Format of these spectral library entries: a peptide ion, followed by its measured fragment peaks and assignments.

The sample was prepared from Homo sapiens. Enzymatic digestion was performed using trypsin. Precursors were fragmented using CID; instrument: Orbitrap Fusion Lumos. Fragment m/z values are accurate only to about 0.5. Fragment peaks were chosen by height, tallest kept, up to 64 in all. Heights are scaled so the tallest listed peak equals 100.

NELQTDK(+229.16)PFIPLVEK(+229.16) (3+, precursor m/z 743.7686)
708.82 (int. 100) b10²⁺
814.63 (int. 64) y5
815.59 (int. 42) y5 isotope
407.96 (int. 26) y5²⁺
699.81 (int. 23)
663.09 (int. 17) y13³⁺
863.62 (int. 16)
505.38 (int. 15) y2
1416.80 (int. 15)
652.30 (int. 12) b9²⁺
927.81 (int. 12) b14²⁺ or y6
700.49 (int. 12)
604.42 (int. 11) y3
586.93 (int. 10)
820.76 (int. 10)
873.44 (int. 10) y11²⁺
813.84 (int. 10) b12²⁺ or y10-H2O²⁺
376.28 (int. 9) y1
719.71 (int. 9)
571.04 (int. 9)
606.57 (int. 9)
1172.79 (int. 9)
1058.67 (int. 8) b7
900.91 (int. 8)
877.38 (int. 7)
937.51 (int. 7)
530.00 (int. 7) b7²⁺
694.80 (int. 7)
928.63 (int. 7)
521.07 (int. 7)
1171.80 (int. 7) y8
1415.83 (int. 7) b10
1059.57 (int. 7) b7 isotope
605.57 (int. 6)
586.30 (int. 6)
765.63 (int. 6)
717.53 (int. 5) y4
587.79 (int. 5)
793.48 (int. 5)
722.83 (int. 5)
792.50 (int. 5)
705.53 (int. 4)
885.57 (int. 4)
994.10 (int. 4)
506.36 (int. 4) y2 isotope
643.73 (int. 4)
865.50 (int. 4)
357.20 (int. 4) b3
822.94 (int. 4)
718.66 (int. 4)
862.93 (int. 4)
701.31 (int. 3)
477.31 (int. 3)
590.50 (int. 3)
816.56 (int. 3)
556.70 (int. 3)
574.23 (int. 3)
706.42 (int. 3)
918.94 (int. 3)
906.61 (int. 3)
358.24 (int. 3)
764.96 (int. 3)
514.10 (int. 3)
690.70 (int. 3)
Confidence in the match: very high

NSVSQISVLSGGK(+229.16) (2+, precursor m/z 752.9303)
690.57 (int. 100) y5
577.45 (int. 96) y4
876.61 (int. 87) y7
490.43 (int. 79) y3
928.61 (int. 30) b9
797.51 (int. 30) b8-H2O
1015.63 (int. 27) b10
629.43 (int. 25) b6
989.68 (int. 22) y8
433.37 (int. 22) y2
1204.82 (int. 20) y10
789.62 (int. 20) y6
997.61 (int. 20) b10-H2O
815.52 (int. 17) b8
910.53 (int. 17) b9-H2O
911.57 (int. 11)
735.14 (int. 10)
611.45 (int. 10) b6-H2O
376.36 (int. 10) y1
1054.64 (int. 9) b11-H2O
798.48 (int. 9)
594.31 (int. 8)
1129.67 (int. 8) b12
780.45 (int. 8)
612.42 (int. 7)
998.59 (int. 7)
716.54 (int. 7) b7
1117.74 (int. 7) y9
744.09 (int. 6) parent-H2O²⁺
1072.65 (int. 6) b11
893.55 (int. 5)
779.53 (int. 5)
301.21 (int. 5) b3
602.99 (int. 5) y10²⁺
559.43 (int. 4)
699.45 (int. 4) b7-NH3
576.59 (int. 4)
698.47 (int. 4) b7-H2O
516.34 (int. 4) b5
469.35 (int. 4)
497.37 (int. 4)
498.32 (int. 4)
979.61 (int. 4)
652.47 (int. 4) y11²⁺
980.62 (int. 3)
796.61 (int. 3)
684.41 (int. 3)
892.59 (int. 3)
480.33 (int. 3)
1111.58 (int. 3) b12-H2O
601.41 (int. 3) a6
451.30 (int. 3)
689.72 (int. 3)
875.75 (int. 3)
858.60 (int. 3) y7-H2O
672.55 (int. 3) y5-H2O
665.45 (int. 2)
628.59 (int. 2)
666.37 (int. 2)
593.37 (int. 2)
929.59 (int. 2) b9 isotope
681.33 (int. 2)
683.47 (int. 2)
595.39 (int. 2)
Confidence in the match: very high

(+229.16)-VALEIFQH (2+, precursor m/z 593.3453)
1030.65 (int. 100) b7
755.56 (int. 56) b5
584.66 (int. 46) parent-H2O²⁺
902.64 (int. 45) b6
642.43 (int. 30) b4
645.49 (int. 28)
489.35 (int. 24)
376.30 (int. 16)
702.01 (int. 14)
355.10 (int. 13)
1031.69 (int. 11) b7 isotope
267.09 (int. 10) y2-NH3
431.24 (int. 10) y3
544.40 (int. 10) y4
578.99 (int. 9)
570.56 (int. 8)
644.87 (int. 8)
1002.71 (int. 8)
588.51 (int. 7)
490.42 (int. 7)
546.17 (int. 7)
439.49 (int. 6)
548.78 (int. 6)
562.48 (int. 5)
575.36 (int. 5)
249.12 (int. 5)
919.71 (int. 5)
276.12 (int. 4)
581.76 (int. 4)
857.56 (int. 4) y7
377.27 (int. 4)
513.40 (int. 4) b3
878.48 (int. 4)
573.00 (int. 3)
248.19 (int. 3)
284.16 (int. 3) y2
701.36 (int. 3)
802.49 (int. 3)
801.58 (int. 3)
488.67 (int. 3)
451.67 (int. 3)
266.20 (int. 3) y2-H2O
877.51 (int. 3)
576.02 (int. 3)
329.20 (int. 3) b1
622.91 (int. 3)
378.24 (int. 3)
230.13 (int. 2)
221.13 (int. 2)
874.59 (int. 2) a6
571.69 (int. 2)
577.01 (int. 2)
400.33 (int. 2) b2
475.34 (int. 2)
472.28 (int. 2)
220.16 (int. 2)
897.56 (int. 2)
559.82 (int. 2)
977.56 (int. 2)
635.38 (int. 2)
749.41 (int. 2)
673.31 (int. 2)
589.35 (int. 2)
756.54 (int. 2) b5 isotope
Confidence in the match: very high